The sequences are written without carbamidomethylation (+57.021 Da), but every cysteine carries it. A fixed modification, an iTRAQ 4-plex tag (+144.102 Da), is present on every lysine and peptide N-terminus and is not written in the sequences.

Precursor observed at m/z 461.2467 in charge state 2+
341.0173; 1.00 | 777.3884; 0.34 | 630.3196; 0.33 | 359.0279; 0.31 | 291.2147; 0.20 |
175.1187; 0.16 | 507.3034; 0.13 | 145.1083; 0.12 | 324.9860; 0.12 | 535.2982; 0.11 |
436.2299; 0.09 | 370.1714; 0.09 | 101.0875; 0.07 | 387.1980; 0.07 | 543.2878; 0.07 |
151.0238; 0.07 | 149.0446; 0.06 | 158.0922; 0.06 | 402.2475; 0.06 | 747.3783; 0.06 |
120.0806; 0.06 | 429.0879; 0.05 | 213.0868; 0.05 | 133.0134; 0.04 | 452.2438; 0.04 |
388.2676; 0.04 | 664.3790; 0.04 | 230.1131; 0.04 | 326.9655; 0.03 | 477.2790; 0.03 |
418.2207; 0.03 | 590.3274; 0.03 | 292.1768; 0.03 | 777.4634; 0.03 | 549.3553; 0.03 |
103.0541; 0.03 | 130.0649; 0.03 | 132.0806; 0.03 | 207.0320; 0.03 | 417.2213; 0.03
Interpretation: FSGVPDR, 0.99
Monoisotopic mass: 920.4838 Da
Precursor error: -5.3 ppm
Share of listed intensity explained: 34%
Observed mass: 920.479 Da
Peak identities: 120.0806 is immonium F, 145.1083 is whole tag, 158.0922 is y1-NH3, 175.1187 is y1, 292.1768 is b1, 370.1714 is y3-NH3, 387.1980 is y3, 418.2207 is b3-H2O, 436.2299 is b3, 452.2438 is p-H2O^2+, 507.3034 is a4, 535.2982 is b4, 543.2878 is y5, 630.3196 is y6, 747.3783 is b6

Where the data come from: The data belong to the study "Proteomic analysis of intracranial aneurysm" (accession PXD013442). Species: Homo sapiens. Digestion protease: trypsin. Mass spectrometer LTQ Orbitrap, fragmentation HCD.